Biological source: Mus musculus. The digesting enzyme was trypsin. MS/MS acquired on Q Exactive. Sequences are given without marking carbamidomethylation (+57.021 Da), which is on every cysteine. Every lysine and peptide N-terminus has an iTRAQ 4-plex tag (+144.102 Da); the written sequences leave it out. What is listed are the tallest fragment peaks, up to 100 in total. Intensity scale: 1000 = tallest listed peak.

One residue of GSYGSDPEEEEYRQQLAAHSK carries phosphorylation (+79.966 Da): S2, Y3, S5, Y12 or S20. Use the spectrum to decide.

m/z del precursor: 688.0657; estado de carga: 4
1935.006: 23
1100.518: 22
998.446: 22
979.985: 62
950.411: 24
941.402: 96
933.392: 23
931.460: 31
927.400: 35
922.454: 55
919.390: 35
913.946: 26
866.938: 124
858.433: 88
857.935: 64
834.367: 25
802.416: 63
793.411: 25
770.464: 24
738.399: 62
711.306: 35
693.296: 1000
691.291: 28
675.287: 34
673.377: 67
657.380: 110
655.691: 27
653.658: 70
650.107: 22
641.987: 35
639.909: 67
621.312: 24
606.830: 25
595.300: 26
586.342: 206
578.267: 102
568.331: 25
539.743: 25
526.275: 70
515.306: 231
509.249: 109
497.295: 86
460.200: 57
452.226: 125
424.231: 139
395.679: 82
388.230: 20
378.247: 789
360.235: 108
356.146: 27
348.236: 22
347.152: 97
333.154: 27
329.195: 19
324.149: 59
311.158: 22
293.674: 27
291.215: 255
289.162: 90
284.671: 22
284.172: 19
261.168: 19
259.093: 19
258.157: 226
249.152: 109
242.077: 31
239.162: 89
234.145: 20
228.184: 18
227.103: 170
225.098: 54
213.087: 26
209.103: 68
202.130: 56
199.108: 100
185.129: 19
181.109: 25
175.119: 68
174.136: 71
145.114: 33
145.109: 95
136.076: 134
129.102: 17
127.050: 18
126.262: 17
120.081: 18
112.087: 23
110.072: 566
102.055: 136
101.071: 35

The site turns out to be S5: GSYGS[+79.9663]DPEEEEYRQQLAAHSK. With the modification on S5 there is a fit to b3 at 452.226 and b4 at 509.249; with it on Y3 there is not. b2 at 289.162, b3 at 452.226 and b4 at 509.249 can be explained by S5 but not by S2. S5 fits y15^3 at 653.658, y10^2 at 673.377 and y13^2 at 866.938; the alternative, Y12, fails to.

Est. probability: 99%
Peaks accounted for:
immonium Q: 101.071
immonium E: 102.055
immonium H: 110.072
immonium R-NH3: 112.087
immonium Y: 136.076
tag ion: 145.109
a1: 174.136
internal AH-CO: 181.109
internal LA: 185.129
internal PE-CO: 199.108
b1: 202.130
internal AH: 209.103
internal DP: 213.087
internal HS: 225.098
internal PE: 227.103
y3-H2O^2: 249.152
y3^2: 258.157
internal EE: 259.093
a2: 261.168
y4-H2O^2: 284.671
b2: 289.162
y1: 291.215
y4^2: 293.674
y5^2: 329.195
internal PEE: 356.146
y2-H2O: 360.235
y2: 378.247
a3: 424.231
b3: 452.226
y3-H2O: 497.295
b4: 509.249
y3: 515.306
y4-H2O: 568.331
b5-H3PO4: 578.267
y4: 586.342
y14^3: 621.312
y15^3: 653.658
y5: 657.380
y10^2: 673.377
b6-H3PO4: 693.296
y6: 770.464
y12-H2O^2: 793.411
y12^2: 802.416
y13-H2O^2: 857.935
y13-NH3^2: 858.433
y13^2: 866.938
b8-H3PO4: 919.390
y14-H2O^2: 922.454
y14^2: 931.460
b15-H3PO4^2: 941.402
y15^2: 979.985
y18-H3PO4^2: 1100.518